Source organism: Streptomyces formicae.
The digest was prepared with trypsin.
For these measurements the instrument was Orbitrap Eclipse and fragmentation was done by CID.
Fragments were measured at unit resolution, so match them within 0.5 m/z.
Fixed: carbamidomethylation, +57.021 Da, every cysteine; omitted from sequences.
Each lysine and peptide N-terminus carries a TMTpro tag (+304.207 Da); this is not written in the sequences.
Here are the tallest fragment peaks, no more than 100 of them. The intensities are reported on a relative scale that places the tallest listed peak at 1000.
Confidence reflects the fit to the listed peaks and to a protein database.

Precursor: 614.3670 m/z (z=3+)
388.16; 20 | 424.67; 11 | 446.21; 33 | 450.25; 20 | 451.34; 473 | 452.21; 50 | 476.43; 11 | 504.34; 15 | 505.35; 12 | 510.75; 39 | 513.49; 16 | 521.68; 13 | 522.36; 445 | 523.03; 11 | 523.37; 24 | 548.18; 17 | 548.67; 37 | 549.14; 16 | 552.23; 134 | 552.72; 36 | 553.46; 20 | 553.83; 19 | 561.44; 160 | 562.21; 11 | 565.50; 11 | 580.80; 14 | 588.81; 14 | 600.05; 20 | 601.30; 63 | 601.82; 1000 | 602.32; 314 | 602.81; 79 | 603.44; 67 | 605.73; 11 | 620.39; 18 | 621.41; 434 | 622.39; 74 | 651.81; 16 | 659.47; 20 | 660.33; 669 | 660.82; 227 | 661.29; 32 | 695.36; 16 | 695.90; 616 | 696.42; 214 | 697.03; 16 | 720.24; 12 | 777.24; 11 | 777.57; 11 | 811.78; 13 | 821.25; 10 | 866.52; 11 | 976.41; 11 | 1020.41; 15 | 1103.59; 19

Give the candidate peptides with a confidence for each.
SVAESLETVVAK, probability 0.99

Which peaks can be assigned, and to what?
- 451.34: y1
- 522.36: y2
- 621.41: y3
- 446.21: b6++
- 510.75: b7++
- 561.44: b8++
- 660.33: b10++
- 695.90: b11++
- 552.23: b8-H2O++
- 601.82: b9-H2O++
- 452.21: y1 13C
- 622.39: y3 13C

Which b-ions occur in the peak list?
b6, b7, b8, b10 and b11.

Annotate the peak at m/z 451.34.
mz=451.34; ion=y1; description=the last residue (K), charge 1+

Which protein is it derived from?
Protein GrpE (grpE, A0A291QC18), residues 131 to 142.